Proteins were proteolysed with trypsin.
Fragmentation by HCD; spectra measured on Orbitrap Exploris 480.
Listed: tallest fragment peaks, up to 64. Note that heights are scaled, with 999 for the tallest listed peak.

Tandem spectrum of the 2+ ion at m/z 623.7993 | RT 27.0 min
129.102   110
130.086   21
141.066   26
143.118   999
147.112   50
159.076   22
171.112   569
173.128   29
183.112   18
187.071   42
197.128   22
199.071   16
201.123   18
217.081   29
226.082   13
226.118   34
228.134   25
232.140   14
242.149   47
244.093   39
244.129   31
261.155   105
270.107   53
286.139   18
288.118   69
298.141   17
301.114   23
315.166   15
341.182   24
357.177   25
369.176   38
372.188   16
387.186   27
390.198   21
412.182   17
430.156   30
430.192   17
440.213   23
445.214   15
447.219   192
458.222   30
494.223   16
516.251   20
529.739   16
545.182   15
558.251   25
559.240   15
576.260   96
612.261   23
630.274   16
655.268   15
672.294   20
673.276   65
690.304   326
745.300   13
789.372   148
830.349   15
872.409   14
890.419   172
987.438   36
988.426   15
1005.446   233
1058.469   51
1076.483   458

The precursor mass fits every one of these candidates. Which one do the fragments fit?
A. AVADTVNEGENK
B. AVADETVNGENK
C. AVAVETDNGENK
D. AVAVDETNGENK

Result: A, AVADTVNEGENK. The b and y ion matches total 14 for A, 10 for B, 8 for C and 8 for D.

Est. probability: 99%
Labelled peaks:
y1	147.112
y2	261.155
y3	390.198
y4	447.219
y5	576.260
y6	690.304
y7	789.372
y8	890.419
y9	1005.446
y10	1076.483
b2	171.112
b3	242.149
b4	357.177
b5	458.222
y1-H2O	129.102
y1-NH3	130.086
y2-NH3	244.129
y3-H2O	372.188
y4-NH3	430.192
y5-H2O	558.251
y5-NH3	559.240
y6-H2O	672.294
y6-NH3	673.276
y8-H2O	872.409
y9-H2O	987.438
y9-NH3	988.426
y9-H2O++	494.223
y10-H2O	1058.469
y10-H2O++	529.739
b5-H2O	440.213
a2	143.118
int. AD-CO	159.076
int. TV-CO	173.128
int. TV-H2O	183.112
int. AD	187.071
int. DT-H2O	199.071
int. TV	201.123
int. DT	217.081
int. NE-H2O	226.082
int. NE	244.093
int. ADT-H2O	270.107
int. VAD	286.139
int. ADT	288.118
int. NEG	301.114
int. TVN	315.166
int. VADT	387.186
int. NEGE	430.156